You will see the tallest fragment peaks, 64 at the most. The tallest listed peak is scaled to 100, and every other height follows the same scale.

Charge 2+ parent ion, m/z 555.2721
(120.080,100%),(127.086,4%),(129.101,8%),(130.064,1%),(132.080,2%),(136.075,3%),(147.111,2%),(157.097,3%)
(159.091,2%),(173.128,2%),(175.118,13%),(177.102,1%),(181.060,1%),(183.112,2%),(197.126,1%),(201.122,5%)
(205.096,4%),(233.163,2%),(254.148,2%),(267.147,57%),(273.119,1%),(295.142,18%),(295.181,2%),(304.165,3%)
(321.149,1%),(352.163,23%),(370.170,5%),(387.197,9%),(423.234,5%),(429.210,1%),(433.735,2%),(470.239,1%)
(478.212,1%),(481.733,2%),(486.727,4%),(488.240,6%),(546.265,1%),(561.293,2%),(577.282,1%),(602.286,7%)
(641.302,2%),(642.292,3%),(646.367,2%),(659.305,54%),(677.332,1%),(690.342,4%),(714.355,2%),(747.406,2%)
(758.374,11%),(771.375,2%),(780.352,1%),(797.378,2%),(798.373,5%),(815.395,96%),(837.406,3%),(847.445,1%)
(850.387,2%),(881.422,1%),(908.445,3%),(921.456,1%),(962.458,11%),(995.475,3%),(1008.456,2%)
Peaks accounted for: 175.118 -> y1, 387.197 -> y3, 488.240 -> y4, 602.286 -> y5, 659.305 -> y6, 758.374 -> y7, 815.395 -> y8, 962.458 -> y9, 481.733 -> y9^2, 295.142 -> b2, 352.163 -> b3, 273.119 -> y2-17, 370.170 -> y3-17, 321.149 -> y6-18^2, 797.378 -> y8-18, 798.373 -> y8-17, 267.147 -> a2, 546.265 -> p-18^2, 129.101 -> internal GV-28, 157.097 -> internal GV, 177.102 -> internal FG-28, 205.096 -> internal FG, 304.165 -> internal FGV, 120.080 -> imm F
First choice: FFGVGNTPDR (99%)
Modifications: none; Chemical formula: C50H72N14O15; Calculated monoisotopic mass: 1108.5302 Da; Precursor error: -0.5 ppm; Intensity explained: 84%; Cleavages seen: 8 of 9; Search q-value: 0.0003; Precursor neutral mass: 1108.530 Da; Order taken from the database: P8-D9

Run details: Digestion was done with trypsin. Instrument used: Orbitrap Exploris 480. Fragmentation used: HCD.